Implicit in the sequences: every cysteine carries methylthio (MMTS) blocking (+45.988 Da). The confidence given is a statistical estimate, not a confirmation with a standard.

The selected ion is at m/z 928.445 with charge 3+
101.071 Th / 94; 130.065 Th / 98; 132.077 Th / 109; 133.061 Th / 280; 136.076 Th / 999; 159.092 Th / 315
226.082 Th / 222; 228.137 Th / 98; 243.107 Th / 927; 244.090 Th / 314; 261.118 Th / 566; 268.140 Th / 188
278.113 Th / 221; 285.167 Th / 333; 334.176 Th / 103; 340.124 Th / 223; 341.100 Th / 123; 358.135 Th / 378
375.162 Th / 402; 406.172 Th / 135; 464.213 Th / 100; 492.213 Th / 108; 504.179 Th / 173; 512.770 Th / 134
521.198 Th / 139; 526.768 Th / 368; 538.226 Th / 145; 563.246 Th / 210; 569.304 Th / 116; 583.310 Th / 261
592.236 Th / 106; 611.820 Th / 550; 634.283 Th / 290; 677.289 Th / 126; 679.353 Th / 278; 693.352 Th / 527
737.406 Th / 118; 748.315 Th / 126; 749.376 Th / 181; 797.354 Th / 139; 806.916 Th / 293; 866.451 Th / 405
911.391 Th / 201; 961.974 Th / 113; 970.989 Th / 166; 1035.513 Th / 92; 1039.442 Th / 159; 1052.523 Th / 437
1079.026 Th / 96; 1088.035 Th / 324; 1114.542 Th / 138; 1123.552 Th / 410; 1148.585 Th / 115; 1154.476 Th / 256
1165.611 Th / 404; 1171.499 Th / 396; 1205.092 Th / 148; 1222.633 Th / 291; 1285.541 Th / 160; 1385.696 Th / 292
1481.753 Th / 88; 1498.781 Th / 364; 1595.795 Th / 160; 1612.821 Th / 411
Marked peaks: 101.071 (a1), 136.076 (imm. Y), 159.092 (imm. W), 243.107 (internal GQG), 268.140 (b2-NH3), 285.167 (b2), 526.768 (b9 2+), 583.310 (b10 2+), 611.820 (b11 2+), 737.406 (b7), 866.451 (b8), 1052.523 (b9), 1148.585 (b10-NH3), 1165.611 (b10), 1222.633 (b11)
What it could be:
1. QRPGQGLEWIGRIAP(+15.99)GSGSTYYNEM: 65%
2. QRPGQGLEWIGRIAPGSGSTYYNEM(+15.99): 10%
Localization is not certain.
Observed mass: 2782.313 Da

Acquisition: Digestion protease: trypsin. Which instrument? LTQ Orbitrap Elite.